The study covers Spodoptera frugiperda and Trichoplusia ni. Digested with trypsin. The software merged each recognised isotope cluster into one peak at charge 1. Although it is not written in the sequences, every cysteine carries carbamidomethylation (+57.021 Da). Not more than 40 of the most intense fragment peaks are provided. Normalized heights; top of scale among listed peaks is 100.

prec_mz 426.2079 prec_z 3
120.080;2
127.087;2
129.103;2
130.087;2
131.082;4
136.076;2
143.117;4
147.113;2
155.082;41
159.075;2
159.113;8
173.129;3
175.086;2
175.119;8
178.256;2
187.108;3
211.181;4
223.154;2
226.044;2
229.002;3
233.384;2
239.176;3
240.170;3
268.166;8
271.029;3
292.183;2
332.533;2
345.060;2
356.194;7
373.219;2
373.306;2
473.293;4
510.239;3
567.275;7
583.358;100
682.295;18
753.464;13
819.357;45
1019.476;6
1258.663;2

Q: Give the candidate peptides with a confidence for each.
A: ASVSLHDNMFR - confident, 99%

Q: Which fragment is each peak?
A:
  120.080 imm. F
  131.082 a2
  159.075 b2
  175.119 y1
  510.239 y8^2
  567.275 y4
  682.295 y5
  819.357 y6
  1019.476 y8

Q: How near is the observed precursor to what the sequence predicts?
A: m/z calculated: 426.2083. Resulting error: -0.9 ppm.

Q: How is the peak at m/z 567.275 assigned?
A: What appears at m/z 567.275 is y4, namely the last 4 residues (NMFR), charge 1+.